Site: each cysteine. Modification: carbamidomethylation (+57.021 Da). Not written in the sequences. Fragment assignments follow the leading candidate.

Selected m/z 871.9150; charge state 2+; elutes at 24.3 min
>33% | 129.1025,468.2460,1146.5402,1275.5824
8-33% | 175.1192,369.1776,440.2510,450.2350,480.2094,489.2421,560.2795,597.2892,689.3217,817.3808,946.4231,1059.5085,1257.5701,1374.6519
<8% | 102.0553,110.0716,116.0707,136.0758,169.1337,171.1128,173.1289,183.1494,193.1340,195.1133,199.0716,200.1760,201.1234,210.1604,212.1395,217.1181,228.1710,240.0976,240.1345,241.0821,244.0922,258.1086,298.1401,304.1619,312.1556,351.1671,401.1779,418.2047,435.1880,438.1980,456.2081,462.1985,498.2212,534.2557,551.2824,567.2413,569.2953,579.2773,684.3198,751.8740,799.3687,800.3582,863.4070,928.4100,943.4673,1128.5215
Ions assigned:
ion	m/z
Imm-E	102.0553
int(SL-CO)	173.1289
y1	175.1192
int(KV-CO)	200.1760
int(SL)	201.1234
int(KV)	228.1710
int(EQ-H2O)	240.0976
b2	241.0821
int(NE)	244.0922
int(EQ)	258.1086
y2	304.1619
b3-H2O	351.1671
b3	369.1776
y3-NH3	401.1779
y3	418.2047
a4	440.2510
b4-H2O	450.2350
b4	468.2460
y4	489.2421
y5	560.2795
a5	569.2953
b5-H2O	579.2773
b5	597.2892
b6	684.3198
y6	689.3217
y13++	751.8740
y7-H2O	799.3687
y7-NH3	800.3582
y7	817.3808
prec-NH3++	863.4070
y8-H2O	928.4100
y8	946.4231
y9	1059.5085
y10-H2O	1128.5215
y10	1146.5402
y11-H2O	1257.5701
y11	1275.5824
y12	1374.6519
Assignment: [Gln->pyro-Glu]-QEKVESLEQEAANER (near certain, 99%)
Molecular formula: C71H115N21O30
Theoretical neutral mass: 1741.8119 Da
Bond coverage: 13 of 14
Protein: Amyloid-beta precursor protein (APP, P05067)
Position in protein: 436-450
Species: Homo sapiens
Neutral mass: 1741.815 Da

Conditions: The sample derives from Homo sapiens. Fragmentation was done with HCD.